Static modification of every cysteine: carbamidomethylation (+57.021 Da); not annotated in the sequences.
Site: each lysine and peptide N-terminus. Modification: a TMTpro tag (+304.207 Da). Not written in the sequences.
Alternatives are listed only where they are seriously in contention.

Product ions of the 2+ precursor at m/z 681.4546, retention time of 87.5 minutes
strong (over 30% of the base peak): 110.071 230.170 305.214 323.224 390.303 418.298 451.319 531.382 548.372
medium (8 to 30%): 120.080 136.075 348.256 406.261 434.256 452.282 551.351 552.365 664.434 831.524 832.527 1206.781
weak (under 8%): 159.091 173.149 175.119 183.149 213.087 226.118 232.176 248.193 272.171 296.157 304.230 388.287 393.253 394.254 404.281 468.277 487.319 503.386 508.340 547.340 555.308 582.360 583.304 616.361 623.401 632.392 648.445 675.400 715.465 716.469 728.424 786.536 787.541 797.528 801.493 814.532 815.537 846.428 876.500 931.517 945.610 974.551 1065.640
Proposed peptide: ILPSVPK (95%)
PTMs: only the fixed ones; Elemental formula: C52[13C]14H114N10[15N]4O15; Calculated monoisotopic mass: 1360.8939 Da; Precursor mass error: +0.5 ppm; Matched intensity: 45%; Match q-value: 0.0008; Organism: Mus musculus; Order not fixed by the main ion series: P3-S4
Explained peaks: 548.372 is y2, 418.298 is b1, 451.319 is y1, 531.382 is b2, 305.214 is whole tag, 390.303 is a1, 831.524 is y5, 715.465 is b4, 503.386 is a2, 786.536 is a5, 814.532 is b5

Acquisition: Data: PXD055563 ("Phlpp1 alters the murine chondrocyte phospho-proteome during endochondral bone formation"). The biological material was derived from Mus musculus. The proteins underwent trypsin digestion. Mass spectrometer used: Orbitrap Fusion Lumos.